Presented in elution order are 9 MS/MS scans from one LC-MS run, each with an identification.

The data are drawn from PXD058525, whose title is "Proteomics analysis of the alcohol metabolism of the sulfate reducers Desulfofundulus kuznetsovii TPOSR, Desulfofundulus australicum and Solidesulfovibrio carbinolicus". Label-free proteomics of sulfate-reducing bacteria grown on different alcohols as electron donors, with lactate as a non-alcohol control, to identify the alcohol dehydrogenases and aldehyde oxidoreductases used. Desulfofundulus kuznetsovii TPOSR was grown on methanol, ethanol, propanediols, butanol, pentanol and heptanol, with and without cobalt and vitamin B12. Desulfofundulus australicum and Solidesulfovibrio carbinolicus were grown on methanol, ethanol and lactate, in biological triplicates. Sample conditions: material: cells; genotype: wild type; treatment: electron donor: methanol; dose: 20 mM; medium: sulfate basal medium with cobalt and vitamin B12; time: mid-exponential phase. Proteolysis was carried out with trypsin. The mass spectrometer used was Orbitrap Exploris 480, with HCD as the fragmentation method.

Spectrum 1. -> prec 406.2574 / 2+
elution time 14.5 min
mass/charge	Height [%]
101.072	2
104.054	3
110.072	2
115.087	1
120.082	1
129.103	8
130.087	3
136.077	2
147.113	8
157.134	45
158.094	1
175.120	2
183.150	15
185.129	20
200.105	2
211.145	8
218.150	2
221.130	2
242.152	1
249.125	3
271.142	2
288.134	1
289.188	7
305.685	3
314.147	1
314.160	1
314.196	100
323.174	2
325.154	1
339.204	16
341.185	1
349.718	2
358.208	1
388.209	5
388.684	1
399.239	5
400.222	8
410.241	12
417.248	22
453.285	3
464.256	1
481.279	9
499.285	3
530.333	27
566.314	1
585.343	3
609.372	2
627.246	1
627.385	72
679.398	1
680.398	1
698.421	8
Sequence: LAPLQAAK
Reliability: secure
Competing matches: none
Elemental formula: C37H66N10O10
Calculated mass: 810.4963 Da
Matched intensity: 89%
Protein match: ferredoxin:thioredoxin reductase (C3Y92_02780, A0A4P6HK51)
Order not shown by the fragments: none
Ion assignments: 101.07: imm(Q), 129.10: y1-H2O, 130.09: y1-NH3, 147.11: y1, 157.13: a2, 183.15: int(PL-CO), 185.13: b2, 200.11: int(QA), 211.15: int(PL), 218.15: y2, 242.15: int(LQ), 271.14: int(QAA), 289.19: y3, 305.69: y6-NH3++, 314.20: y6++, 339.20: int(PLQ), 349.72: y7++, 399.24: y4-H2O, 400.22: y4-NH3, 410.24: int(APLQ), 417.25: y4, 481.28: int(PLQAA), 530.33: y5, 627.39: y6, 698.42: y7

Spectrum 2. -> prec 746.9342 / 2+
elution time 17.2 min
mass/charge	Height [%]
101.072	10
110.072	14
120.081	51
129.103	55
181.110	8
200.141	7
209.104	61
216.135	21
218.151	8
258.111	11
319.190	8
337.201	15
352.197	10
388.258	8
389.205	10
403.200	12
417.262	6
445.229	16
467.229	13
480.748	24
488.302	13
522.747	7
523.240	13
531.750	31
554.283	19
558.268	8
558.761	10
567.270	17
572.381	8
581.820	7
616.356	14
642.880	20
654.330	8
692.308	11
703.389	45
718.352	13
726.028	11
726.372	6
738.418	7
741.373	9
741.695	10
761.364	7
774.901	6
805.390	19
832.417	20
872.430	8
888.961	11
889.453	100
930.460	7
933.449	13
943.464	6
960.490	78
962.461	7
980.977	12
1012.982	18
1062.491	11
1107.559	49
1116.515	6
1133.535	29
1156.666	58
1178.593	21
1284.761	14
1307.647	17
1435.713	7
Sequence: HAKPSDSVVAIGIAK
Reliability: probable
Competing matches: none
Elemental formula: C66H113N19O20
Calculated mass: 1491.8409 Da
Matched intensity: 28%
Protein match: Extracellular endo-alpha-(1->5)-L-arabinanase C-terminal domain-containing protein (C3Y92_00285, A0A4V0YQB9)
Order not shown by the fragments: H1-A2, P4-V9, A10-I11, A14-K15
Ion assignments: 110.07: imm(H), 129.10: y1-H2O, 181.11: a2, 200.14: y2-H2O, 209.10: b2, 218.15: y2, 319.19: b3-H2O, 337.20: b3, 388.26: y4, 403.20: b8-NH3++, 572.38: y6, 581.82: b12++, 642.88: y13++, 738.42: prec-NH3++, 805.39: b8-NH3, 1156.67: y12, 1284.76: y13
Likely interfering peptide: SKTM[Oxidation]NNLQEAFAGESQANRK, charge 3, m/z 747.37; its peaks: 216.14: b2, 417.26: y3, 616.36: y5, 692.31: b6, 703.39: y6, 889.45: y8, 933.45: b8, 960.49: y9, 1062.49: b9, 1107.56: y10, 1133.54: b10, 1178.59: y11, 1307.65: y12

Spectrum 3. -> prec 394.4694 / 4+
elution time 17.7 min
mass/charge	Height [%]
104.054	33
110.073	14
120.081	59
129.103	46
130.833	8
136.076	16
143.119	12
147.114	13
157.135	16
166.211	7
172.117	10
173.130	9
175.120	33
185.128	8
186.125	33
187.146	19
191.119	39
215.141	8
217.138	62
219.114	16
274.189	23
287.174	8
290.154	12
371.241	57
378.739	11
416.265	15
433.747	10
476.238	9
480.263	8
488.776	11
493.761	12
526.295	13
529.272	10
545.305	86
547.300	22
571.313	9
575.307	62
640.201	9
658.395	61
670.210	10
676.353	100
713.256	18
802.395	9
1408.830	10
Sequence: AFALKKDEVSDPVR
Reliability: probable
Competing matches: none
Elemental formula: C70H115N19O22
Calculated mass: 1573.8464 Da
Matched intensity: 34%
Protein match: Periplasmic chaperone PpiD (C3Y92_03140, A0A4P6HMG5)
Order not shown by the fragments: A1-F2, L4-S10
Ion assignments: 120.08: imm(F), 175.12: y1, 186.13: y3++, 191.12: a2, 219.11: b2, 274.19: y2, 290.15: b3, 371.24: y3, 545.31: b10++

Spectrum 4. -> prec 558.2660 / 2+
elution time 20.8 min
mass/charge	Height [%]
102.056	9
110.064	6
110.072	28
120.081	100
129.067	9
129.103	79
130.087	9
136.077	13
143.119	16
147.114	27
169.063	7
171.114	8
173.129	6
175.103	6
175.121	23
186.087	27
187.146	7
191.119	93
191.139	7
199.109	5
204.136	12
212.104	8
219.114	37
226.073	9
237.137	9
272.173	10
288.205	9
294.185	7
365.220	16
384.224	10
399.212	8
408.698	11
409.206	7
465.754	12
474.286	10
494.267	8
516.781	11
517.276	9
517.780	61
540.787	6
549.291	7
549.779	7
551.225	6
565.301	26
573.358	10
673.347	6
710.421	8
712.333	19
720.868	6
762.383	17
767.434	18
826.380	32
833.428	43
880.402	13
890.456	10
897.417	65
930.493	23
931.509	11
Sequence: AFANM[Oxidation]AEAFK
Reliability: secure
Competing matches: none
Elemental formula: C50H74N12O15S
Calculated mass: 1114.5117 Da
Matched intensity: 55%
Protein match: Malate dehydrogenase (C3Y92_04735, A0A4P6HIF0)
Order not shown by the fragments: A1-F2
Ion assignments: 102.06: imm(E), 120.08: imm(F), 129.10: y1-H2O, 130.09: y1-NH3, 147.11: y1, 186.09: int(AN), 191.12: a2, 219.11: b2, 294.19: y2, 365.22: y3, 494.27: y4, 551.23: b5, 565.30: y5, 712.33: y6, 762.38: y7-CH4SO, 826.38: y7, 880.40: y8-NH3, 897.42: y8

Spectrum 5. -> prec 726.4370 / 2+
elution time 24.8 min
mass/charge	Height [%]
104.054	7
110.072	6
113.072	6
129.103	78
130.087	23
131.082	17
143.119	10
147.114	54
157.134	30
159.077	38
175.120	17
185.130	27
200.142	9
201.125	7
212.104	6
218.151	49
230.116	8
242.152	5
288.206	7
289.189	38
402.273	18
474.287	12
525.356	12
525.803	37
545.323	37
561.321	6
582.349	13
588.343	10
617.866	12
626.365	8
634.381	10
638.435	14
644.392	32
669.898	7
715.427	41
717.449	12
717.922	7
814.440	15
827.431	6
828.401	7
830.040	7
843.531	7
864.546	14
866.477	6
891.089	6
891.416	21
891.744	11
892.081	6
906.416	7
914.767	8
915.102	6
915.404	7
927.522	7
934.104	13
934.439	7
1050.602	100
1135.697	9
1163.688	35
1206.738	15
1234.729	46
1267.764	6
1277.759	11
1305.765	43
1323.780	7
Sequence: LAIARLPEGEIAAK
Reliability: secure
Competing matches: none
Elemental formula: C65H114N18O19
Calculated mass: 1450.8508 Da
Matched intensity: 64%
Protein match: NADH-quinone oxidoreductase subunit D (C3Y92_19015, A0A4P6HQX4)
Order not shown by the fragments: I3-R5, P7-E8, G9-E10
Ion assignments: 129.10: y1-H2O, 130.09: y1-NH3, 147.11: y1, 157.13: a2, 185.13: b2, 200.14: y2-H2O, 201.13: y2-NH3, 218.15: y2, 289.19: y3, 402.27: y4, 525.36: b5, 525.80: b10++, 582.35: b11++, 588.34: y6, 617.87: b12++, 634.38: y12++, 638.44: b6, 669.90: y13++, 717.92: prec-NH3++, 814.44: y8, 864.55: b8, 927.52: y9, 1050.60: b10, 1135.70: a11, 1163.69: b11, 1206.74: a12, 1234.73: b12, 1267.76: y12, 1305.77: b13

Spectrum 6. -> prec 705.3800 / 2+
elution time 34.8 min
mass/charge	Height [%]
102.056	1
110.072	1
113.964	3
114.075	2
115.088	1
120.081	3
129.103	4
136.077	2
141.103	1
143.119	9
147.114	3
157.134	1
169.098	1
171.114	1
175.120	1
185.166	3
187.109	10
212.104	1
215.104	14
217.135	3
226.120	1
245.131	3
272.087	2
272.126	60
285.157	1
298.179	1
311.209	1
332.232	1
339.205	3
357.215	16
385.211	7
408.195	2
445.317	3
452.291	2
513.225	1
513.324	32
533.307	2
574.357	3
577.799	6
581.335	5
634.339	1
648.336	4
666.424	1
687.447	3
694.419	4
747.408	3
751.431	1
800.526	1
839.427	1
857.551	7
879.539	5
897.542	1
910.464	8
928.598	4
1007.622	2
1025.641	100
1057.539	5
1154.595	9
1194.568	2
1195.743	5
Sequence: AALPFYVDSSLAR
Reliability: probable
Competing matches: none
Elemental formula: C65H100N16O19
Calculated mass: 1408.7351 Da
Matched intensity: 12%
Protein match: CBS domain-containing protein (C3Y92_17195, A0A4P6HQ95)
Order not shown by the fragments: S9-A12
Ion assignments: 115.09: a2, 120.08: imm(F), 136.08: imm(Y), 175.12: y1, 533.31: y5, 577.80: y10++, 634.34: y11++, 648.34: y6, 747.41: y7, 910.46: y8, 1057.54: y9, 1154.60: y10

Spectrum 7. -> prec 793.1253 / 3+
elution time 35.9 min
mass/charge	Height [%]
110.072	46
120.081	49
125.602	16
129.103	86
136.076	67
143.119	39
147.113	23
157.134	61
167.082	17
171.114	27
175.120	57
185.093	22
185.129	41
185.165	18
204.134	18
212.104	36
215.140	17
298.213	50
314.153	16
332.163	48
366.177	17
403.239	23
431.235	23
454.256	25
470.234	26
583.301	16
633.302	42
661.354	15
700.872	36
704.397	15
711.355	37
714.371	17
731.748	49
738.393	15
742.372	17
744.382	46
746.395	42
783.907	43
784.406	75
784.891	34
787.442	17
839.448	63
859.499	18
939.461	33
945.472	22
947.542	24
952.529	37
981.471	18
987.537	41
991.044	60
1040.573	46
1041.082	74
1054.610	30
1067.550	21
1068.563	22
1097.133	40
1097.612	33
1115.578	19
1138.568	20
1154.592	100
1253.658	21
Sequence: AILVSGHDLKDLKQLLEQTAGK
Reliability: probable
Competing matches: none
Elemental formula: C105H181N29O33
Calculated mass: 2376.3377 Da
Matched intensity: 37%
Protein match: Hydroxylamine reductase (hcp, A0A4P6I3Q1)
Order not shown by the fragments: A1-I2, G6-K13, L16-A20
Ion assignments: 110.07: imm(H), 129.10: y1-H2O, 147.11: y1, 157.13: a2, 185.13: b2, 204.13: y2, 298.21: b3, 366.18: int(HDL), 731.75: y20+++, 746.40: y7, 787.44: prec-NH3+++, 859.50: y8, 947.54: y17++, 987.54: y9, 991.04: y18++, 1040.57: y19++, 1041.08: y19++ isotope, 1097.13: y20++, 1097.61: y10-H2O

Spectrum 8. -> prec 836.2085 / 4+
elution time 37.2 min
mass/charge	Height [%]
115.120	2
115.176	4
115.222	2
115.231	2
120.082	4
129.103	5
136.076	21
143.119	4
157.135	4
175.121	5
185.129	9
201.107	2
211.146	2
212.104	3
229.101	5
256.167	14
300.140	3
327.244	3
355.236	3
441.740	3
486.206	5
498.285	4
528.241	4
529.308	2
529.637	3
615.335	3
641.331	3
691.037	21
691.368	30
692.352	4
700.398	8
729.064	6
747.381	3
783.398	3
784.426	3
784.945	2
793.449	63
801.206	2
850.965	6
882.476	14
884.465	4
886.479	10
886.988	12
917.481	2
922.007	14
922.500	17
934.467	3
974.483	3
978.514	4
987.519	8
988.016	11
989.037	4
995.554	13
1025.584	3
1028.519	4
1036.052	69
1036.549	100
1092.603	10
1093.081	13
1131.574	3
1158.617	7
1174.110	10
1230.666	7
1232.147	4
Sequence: LAAVGQENVLYLPMAADPAVHRPLDLSPVER
Reliability: probable
Competing matches: none
Elemental formula: C149H241N41O44S
Calculated mass: 3340.7602 Da
Matched intensity: 81%
Protein match: Spore protein YkvP/CgeB glycosyl transferase-like domain-containing protein (C3Y92_13345, A0A4P6HLS8)
Order not shown by the fragments: L1-A2, G5-N8, P18-R22, P23-D25, L26-E30
Ion assignments: 136.08: imm(Y), 157.14: a2, 175.12: y1, 185.13: b2, 201.11: int(PM-CO), 211.15: int(LP), 229.10: int(PM), 256.17: b3, 300.14: int(PMA), 327.24: a4, 355.24: b4, 486.21: int(PMAAD), 529.31: y14+++, 691.04: y19+++, 691.37: y19+++ isotope, 700.40: y6, 783.40: b8, 784.43: y14-H2O++, 784.95: y14-NH3++, 793.45: y14++, 850.97: y15++, 882.48: b9, 886.48: y16++, 886.99: y16++ isotope, 922.01: y17++, 978.51: b10-NH3, 987.52: y18++, 988.02: y18++ isotope, 995.55: b10, 1025.58: y9, 1036.05: y19++, 1036.55: y19++ isotope, 1092.60: y20++, 1158.62: b11, 1174.11: y21++, 1230.67: y22++

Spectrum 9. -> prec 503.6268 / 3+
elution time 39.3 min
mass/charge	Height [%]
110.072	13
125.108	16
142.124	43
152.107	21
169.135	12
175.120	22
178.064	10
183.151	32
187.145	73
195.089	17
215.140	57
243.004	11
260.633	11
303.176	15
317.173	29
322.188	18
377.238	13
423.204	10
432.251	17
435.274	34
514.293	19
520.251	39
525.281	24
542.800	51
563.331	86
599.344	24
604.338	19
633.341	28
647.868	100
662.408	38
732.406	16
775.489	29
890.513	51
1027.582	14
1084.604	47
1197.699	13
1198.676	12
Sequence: LTPLGHDLVQLFR
Reliability: secure
Competing matches: none
Elemental formula: C70H113N19O18
Calculated mass: 1507.8511 Da
Matched intensity: 74%
Protein match: ModE family transcriptional regulator (C3Y92_01160, A0A4P6HJE9)
Order not shown by the fragments: L1-T2
Ion assignments: 110.07: imm(H), 175.12: y1, 187.15: a2, 195.09: int(GH), 215.14: b2, 322.19: y2, 423.20: int(LGHD), 432.25: y11+++, 435.27: y3, 514.29: y8++, 520.25: int(PLGHD), 542.80: y9++, 563.33: y4, 599.34: y10++, 633.34: int(PLGHDL), 647.87: y11++, 662.41: y5, 775.49: y6, 890.51: y7, 1027.58: y8, 1084.60: y9, 1197.70: y10